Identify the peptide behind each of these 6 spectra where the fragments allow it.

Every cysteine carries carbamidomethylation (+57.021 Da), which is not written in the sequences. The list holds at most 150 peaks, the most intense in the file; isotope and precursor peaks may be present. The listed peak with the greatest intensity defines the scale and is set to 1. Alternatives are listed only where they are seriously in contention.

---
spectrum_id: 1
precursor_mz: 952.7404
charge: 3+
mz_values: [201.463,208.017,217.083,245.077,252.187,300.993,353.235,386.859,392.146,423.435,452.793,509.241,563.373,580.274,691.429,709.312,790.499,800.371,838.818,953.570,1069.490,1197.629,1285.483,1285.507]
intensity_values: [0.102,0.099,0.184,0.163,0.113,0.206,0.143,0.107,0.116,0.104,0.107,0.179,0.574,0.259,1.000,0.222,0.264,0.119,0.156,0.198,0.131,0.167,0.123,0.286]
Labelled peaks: int ED-CO at 217.083, int ED at 245.077, y2 at 252.187, y3 at 353.235, int DFE at 392.146, b4 at 509.241, y5 at 563.373, b5 at 580.274, y7 at 691.429, b6 at 709.312, y8 at 790.499, b14-H3PO4^2+ at 838.818, y11 at 1197.629, b11-H3PO4 at 1285.507
Possible sequences:
1) HEELAENYS[Phospho]DDFEDEYVGAPLTTK[Label:2H(4)], strong, 85%
Modified residues: phosphorylation on S9 and a SILAC label on K24 | Explained intensity: 75% | Residues whose order the peaks leave open: H1-L4, N7-E13, D14-Y16, G18-A19, P20-L21, T23-K24

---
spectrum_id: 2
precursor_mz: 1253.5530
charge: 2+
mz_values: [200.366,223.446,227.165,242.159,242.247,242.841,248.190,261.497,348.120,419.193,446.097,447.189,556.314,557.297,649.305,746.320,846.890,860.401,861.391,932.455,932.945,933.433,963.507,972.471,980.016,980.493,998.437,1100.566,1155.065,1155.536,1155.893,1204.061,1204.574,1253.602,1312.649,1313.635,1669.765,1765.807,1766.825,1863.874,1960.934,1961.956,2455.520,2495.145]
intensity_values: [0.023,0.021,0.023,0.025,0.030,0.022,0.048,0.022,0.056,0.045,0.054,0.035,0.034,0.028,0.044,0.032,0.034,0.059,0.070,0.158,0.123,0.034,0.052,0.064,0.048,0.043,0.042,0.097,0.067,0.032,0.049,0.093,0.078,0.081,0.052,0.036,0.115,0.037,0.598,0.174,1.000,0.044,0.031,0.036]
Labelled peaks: none made
Possible sequences: not identified

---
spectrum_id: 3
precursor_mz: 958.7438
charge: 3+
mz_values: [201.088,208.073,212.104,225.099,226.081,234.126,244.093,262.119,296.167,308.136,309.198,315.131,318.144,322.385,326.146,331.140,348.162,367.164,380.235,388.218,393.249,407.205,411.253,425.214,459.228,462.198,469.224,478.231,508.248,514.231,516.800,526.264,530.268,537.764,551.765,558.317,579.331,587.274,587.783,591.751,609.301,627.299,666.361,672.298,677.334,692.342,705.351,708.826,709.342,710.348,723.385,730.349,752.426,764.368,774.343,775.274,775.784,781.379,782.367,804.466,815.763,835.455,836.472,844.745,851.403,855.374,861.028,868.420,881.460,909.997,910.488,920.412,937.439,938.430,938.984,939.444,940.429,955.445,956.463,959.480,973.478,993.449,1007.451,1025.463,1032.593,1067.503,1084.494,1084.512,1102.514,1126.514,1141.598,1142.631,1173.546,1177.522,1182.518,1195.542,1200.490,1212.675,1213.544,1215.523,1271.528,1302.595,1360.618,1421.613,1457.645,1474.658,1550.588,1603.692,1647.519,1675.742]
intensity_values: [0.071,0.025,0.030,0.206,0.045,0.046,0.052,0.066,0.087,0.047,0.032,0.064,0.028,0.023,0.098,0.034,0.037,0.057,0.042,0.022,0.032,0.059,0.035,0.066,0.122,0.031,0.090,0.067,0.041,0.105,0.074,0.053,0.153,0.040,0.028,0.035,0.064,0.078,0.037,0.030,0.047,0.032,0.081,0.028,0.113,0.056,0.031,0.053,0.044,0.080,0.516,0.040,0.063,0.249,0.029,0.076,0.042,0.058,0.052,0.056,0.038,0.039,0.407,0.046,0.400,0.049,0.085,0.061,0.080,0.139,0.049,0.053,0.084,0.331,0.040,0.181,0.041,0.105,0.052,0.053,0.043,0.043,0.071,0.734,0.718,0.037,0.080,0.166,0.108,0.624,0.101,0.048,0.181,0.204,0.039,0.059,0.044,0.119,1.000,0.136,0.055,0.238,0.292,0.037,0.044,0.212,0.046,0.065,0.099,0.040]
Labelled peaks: int AE at 201.088, b2 at 225.099, int EN-H2O at 226.081, int NF-CO at 234.126, int EN at 244.093, int NF at 262.119, y2 at 296.167, b3-H2O at 308.136, int AEN at 315.131, b3 at 326.146, b4-H2O at 407.205, b4 at 425.214, y3 at 459.228, int FAEN at 462.198, b10-H3PO4^2+ at 478.231, b5-H2O at 508.248, b5 at 526.264, y4 at 530.268, b11-H3PO4^2+ at 551.765, b12-H3PO4^2+ at 587.274, b11-H2O^2+ at 591.751, b6-H2O at 609.301, b6 at 627.299, y12-NH3^2+ at 672.298, y5 at 677.334, b14-H3PO4^2+ at 708.826, b7-H2O at 710.348, y6 at 764.368, b8-H2O at 781.379, b15-H3PO4^2+ at 782.367, y7 at 851.403, b9-H3PO4 at 868.420, y8-H2O at 920.412, y8 at 938.430, b10-H3PO4 at 955.445, y9-H2O at 1007.451, y9 at 1025.463, b11-H3PO4 at 1102.514, y10 at 1126.514, b12-H3PO4 at 1173.546, y11-H2O at 1195.542, b11 at 1200.490, y11 at 1213.544, b12 at 1271.528, b13-H3PO4 at 1302.595, y12 at 1360.618, y13-NH3 at 1457.645, y13 at 1474.658, y14 at 1603.692
Possible sequences:
1) SHTVTTTAS[Phospho]SFAENFSTSSSSFAYDR[Label:13C(6)], weak, 40%
2) SHTVTTT[Phospho]ASSFAENFSTSSSSFAYDR[Label:13C(6)], very weak, 35%
3) SHTVTTTASS[Phospho]FAENFSTSSSSFAYDR[Label:13C(6)], very weak, 15%
4) SHTVTT[Phospho]TASSFAENFSTSSSSFAYDR[Label:13C(6)], very weak, 10%

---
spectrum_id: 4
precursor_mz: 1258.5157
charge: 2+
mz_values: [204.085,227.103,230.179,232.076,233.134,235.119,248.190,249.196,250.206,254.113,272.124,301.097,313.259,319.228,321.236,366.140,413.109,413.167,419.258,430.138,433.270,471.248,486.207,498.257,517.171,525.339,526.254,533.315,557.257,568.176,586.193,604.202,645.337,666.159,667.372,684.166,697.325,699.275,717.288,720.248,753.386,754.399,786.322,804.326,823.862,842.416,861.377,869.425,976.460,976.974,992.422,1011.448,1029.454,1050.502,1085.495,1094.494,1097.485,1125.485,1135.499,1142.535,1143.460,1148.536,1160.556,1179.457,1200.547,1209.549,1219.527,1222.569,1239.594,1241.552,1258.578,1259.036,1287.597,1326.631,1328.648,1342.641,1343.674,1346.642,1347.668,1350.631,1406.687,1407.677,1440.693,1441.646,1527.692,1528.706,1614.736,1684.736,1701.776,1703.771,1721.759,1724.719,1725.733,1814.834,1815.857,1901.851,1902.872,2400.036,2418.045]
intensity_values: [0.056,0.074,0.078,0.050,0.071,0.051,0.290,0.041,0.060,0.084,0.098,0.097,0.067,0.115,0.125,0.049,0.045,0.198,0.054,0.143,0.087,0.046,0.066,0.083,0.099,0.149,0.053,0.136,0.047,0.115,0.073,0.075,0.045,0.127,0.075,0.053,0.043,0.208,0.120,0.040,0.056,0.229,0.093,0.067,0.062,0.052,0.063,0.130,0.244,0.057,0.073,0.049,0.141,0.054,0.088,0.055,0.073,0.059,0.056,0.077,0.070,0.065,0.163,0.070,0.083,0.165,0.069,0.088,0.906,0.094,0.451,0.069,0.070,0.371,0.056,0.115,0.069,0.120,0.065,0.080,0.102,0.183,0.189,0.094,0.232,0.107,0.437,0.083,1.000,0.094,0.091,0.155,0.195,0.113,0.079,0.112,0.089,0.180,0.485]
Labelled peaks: y2-H2O at 230.179, b2 at 232.076, y2 at 248.190, y2 isotope at 249.196, b3-H3PO4 at 301.097, y3 at 319.228, b4-H3PO4 at 430.138, y4 at 433.270, b5-H3PO4 at 517.171, b6-H3PO4 at 604.202, y6 at 667.372, b6-H2O at 684.166, b7-H3PO4 at 717.288, y7 at 754.399, b8-H3PO4 at 804.326, y8 at 869.425, y9-H2O at 1011.448, y9 at 1029.454, y10 at 1142.535, b12-H3PO4 at 1179.457, p-H3PO4^2+ at 1209.549, y11-NH3 at 1222.569, y11 at 1239.594, y12 at 1326.631, y13 at 1440.693, y14 at 1527.692, y14 isotope at 1528.706, y15 at 1614.736, y16-NH3 at 1684.736, y16 at 1701.776, y17 at 1814.834, y18 at 1901.851
Possible sequences:
1) CAS[Phospho]ESSISSSNSPLCDSSFNAPK[Label:2H(4)], moderate, 70%
2) CASES[Phospho]SISSSNSPLCDSSFNAPK[Label:2H(4)], very weak, 20%
3) CASESS[Phospho]ISSSNSPLCDSSFNAPK[Label:2H(4)], very weak, 5%

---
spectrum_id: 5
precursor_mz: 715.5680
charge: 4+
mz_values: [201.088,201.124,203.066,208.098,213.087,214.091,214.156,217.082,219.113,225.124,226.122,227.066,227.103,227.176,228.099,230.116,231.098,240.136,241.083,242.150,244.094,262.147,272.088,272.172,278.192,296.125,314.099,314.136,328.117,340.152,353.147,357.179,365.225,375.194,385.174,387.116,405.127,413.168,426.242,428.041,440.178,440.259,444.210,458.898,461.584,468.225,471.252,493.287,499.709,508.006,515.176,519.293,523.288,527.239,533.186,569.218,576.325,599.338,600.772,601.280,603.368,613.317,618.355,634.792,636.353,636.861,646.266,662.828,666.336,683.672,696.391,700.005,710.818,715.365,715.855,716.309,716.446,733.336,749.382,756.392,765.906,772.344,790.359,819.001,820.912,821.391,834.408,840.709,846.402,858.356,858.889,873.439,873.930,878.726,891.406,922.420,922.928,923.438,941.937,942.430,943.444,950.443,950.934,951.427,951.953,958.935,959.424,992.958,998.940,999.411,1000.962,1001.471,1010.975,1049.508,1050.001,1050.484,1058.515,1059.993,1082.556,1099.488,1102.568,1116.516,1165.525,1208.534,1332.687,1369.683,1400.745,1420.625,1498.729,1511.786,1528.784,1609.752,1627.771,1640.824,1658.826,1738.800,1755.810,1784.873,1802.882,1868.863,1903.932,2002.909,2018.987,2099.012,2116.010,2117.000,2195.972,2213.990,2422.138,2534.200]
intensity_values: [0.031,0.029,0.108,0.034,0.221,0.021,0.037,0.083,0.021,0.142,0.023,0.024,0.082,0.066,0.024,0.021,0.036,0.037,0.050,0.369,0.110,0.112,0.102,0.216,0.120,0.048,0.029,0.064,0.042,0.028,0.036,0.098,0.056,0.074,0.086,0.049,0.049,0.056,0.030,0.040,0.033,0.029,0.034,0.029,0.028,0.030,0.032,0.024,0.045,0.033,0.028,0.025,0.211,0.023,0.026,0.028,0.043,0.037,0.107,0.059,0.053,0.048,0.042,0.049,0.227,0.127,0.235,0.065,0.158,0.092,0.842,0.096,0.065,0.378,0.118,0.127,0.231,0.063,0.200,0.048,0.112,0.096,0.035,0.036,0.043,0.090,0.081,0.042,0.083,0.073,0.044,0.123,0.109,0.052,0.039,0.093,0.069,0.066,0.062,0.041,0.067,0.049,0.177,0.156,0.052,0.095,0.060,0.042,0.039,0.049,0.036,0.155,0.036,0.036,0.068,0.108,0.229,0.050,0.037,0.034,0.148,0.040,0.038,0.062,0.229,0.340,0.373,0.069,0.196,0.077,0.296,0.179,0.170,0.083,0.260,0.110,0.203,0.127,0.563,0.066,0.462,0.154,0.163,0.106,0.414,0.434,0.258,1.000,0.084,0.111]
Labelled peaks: int DS at 203.066, int DP at 213.087, int DP isotope at 214.091, a2 at 214.156, int DT at 217.082, b2-NH3 at 225.124, b2 at 242.150, int QD at 244.094, y2 at 278.192, int PDT-H2O at 296.125, int PDT at 314.136, int DPD at 328.117, b3-NH3 at 340.152, b3 at 357.179, y3 at 365.225, int DSSD at 405.127, b4 at 444.210, y5 at 599.338, y10^2+ at 613.317, y12-H3PO4^2+ at 636.353, y12-H3PO4^2+ isotope at 636.861, b6 at 646.266, y6 at 696.391, b8 at 858.356, y16-H3PO4^2+ at 873.439, y16^2+ at 922.420, y16^2+ isotope at 922.928, y16^2+ 2nd isotope at 923.438, y17-H2O^2+ at 941.937, y17^2+ at 950.934, y18-NH3^2+ at 992.958, b19^2+ at 998.940, y18^2+ at 1001.471, y20-H3PO4^2+ at 1058.515, y22^2+ at 1208.534, y12 at 1369.683, y13-H3PO4 at 1400.745, y13 at 1498.729, y14-H2O at 1609.752, y14 at 1627.771, y15-H3PO4 at 1658.826, y15-H2O at 1738.800, y17-H3PO4 at 1802.882, y18-H3PO4 at 1903.932, y19-H3PO4 at 2018.987, y20-H3PO4 at 2116.010, y20-H3PO4 isotope at 2117.000, y20-H2O at 2195.972, y20 at 2213.990
Possible sequences:
1) LQDSSDPDTGSEEEGSSR[Label:13C(6)]LS[Phospho]PPHSPR[Label:13C(6)], strong, 85%
2) LQDSSDPDTGSEEEGSS[Phospho]R[Label:13C(6)]LSPPHSPR[Label:13C(6)], very weak, 10%
Modified residues: a heavy SILAC label on R18, phosphorylation on S20 and a heavy SILAC label on R26 | Explained intensity: 55% | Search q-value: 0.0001 | Residues whose order the peaks leave open: L1-Q2, S5-D6, P7-D8, S11-E12, G15-S16, S17-L19, P22-H23, P25-R26

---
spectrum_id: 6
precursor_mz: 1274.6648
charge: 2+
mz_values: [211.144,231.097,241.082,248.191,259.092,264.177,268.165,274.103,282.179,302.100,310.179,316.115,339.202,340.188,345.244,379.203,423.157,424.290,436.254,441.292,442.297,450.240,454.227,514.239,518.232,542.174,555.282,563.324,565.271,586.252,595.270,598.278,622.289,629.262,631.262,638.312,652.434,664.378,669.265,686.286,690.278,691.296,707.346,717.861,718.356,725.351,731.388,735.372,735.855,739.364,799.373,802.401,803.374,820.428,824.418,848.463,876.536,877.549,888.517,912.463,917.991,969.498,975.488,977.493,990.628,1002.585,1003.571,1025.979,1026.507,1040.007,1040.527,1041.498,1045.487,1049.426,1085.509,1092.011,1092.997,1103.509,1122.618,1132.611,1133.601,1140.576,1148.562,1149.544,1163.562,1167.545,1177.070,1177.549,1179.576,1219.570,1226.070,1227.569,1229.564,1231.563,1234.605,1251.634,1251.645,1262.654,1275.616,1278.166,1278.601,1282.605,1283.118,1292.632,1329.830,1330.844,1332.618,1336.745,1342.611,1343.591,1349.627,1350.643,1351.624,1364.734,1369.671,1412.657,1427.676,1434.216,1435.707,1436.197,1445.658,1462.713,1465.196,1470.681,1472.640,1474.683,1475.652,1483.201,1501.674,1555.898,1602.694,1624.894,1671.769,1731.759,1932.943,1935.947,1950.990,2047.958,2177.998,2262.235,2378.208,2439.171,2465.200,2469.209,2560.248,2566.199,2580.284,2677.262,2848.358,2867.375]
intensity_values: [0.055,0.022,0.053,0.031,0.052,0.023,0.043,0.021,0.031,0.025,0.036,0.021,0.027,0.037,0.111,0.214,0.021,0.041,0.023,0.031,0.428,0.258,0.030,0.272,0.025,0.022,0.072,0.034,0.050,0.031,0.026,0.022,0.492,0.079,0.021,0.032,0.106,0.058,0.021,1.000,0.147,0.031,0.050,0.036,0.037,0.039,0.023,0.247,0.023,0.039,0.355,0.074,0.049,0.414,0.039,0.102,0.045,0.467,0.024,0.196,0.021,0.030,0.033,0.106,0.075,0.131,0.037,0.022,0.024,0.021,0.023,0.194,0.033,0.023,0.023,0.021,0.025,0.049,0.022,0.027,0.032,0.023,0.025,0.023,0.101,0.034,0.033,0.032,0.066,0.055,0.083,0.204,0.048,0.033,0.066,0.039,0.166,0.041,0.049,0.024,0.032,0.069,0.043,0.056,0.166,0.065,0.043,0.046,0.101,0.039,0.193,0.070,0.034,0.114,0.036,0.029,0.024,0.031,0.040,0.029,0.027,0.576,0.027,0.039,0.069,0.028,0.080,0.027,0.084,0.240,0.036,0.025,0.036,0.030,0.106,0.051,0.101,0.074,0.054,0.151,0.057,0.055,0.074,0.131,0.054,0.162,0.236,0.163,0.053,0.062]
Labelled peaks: y2 at 248.191, b3 at 268.165, y3 at 345.244, y4 at 442.297, y6 at 652.434, y9 at 877.549, y17^2+ at 912.463, y10 at 990.628, y20-H2O^2+ at 1040.007, y20-NH3^2+ at 1040.527, y13 at 1329.830, y13 isotope at 1330.844, y15 at 1555.898, y16-H3PO4 at 1624.894, b16 at 1671.769, y23 at 2378.208
Possible sequences:
1) GIPLATGDTS[Phospho]PEPELLPGAPLPPPK[Label:2H(4)], weak, 50%
2) GIPLATGDT[Phospho]SPEPELLPGAPLPPPK[Label:2H(4)], very weak, 20%
3) GIPLAT[Phospho]GDTSPEPELLPGAPLPPPK[Label:2H(4)], very weak, 5%

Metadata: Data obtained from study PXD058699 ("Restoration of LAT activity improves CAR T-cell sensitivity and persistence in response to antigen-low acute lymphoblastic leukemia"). The sample comes from Homo sapiens. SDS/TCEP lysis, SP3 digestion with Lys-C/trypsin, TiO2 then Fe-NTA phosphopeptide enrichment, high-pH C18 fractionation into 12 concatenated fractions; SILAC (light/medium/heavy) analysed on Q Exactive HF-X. The enzyme used for digestion was trypsin. Run on Q Exactive HF-X. Note that fragments of known charge are reported as if singly charged.